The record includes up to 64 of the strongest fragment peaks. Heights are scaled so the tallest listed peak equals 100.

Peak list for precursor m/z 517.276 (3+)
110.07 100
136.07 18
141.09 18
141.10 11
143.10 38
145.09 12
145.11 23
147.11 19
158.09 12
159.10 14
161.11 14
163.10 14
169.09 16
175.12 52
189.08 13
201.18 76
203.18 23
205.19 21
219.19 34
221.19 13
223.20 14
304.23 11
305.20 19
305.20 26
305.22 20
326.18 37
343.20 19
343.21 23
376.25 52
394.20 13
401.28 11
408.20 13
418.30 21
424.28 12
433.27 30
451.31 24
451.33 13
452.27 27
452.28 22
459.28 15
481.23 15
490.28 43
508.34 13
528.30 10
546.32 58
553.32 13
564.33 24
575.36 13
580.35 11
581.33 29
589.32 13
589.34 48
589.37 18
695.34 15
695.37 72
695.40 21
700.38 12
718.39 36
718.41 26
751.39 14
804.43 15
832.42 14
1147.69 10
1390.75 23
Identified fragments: 175.12 (y1 +R) | 343.21 (y3 +PA) | 490.28 (y4 +F) | 589.34 (y5 +V) | 718.39 (y6 +E) | 452.28 (b1 +[+304.2054]-F) | 581.33 (b2 +E) | 695.37 (b3 +N) | 832.42 (b4 +H) | 481.23 (b5^2+ +E) | 158.09 (y1-NH3) | 326.18 (y3-NH3) | 700.38 (y6-H2O) | 408.20 (b4-NH3^2+) | 424.28 (a1) | 553.32 (a2) | 804.43 (a4)
Putative IDs: {"[+304.2054]-FENHEVFPAR": "very strong"}
Mods: an iTRAQ 8-plex tag on the N-terminus
Calculated monoisotopic mass: 1548.7992 Da
Intensity explained: 31%
Backbone bonds with an ion: 8 of 9
Neutral mass: 1548.806 Da

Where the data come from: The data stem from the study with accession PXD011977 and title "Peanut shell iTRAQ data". organism=Arachis hypogaea. Sample details: run type: fraction series; material: shell; extract: high-pH reversed-phase peptide fraction; itraq channels: mixed treatment conditions. Protease for the digest: trypsin. Measured on TripleTOF 5600.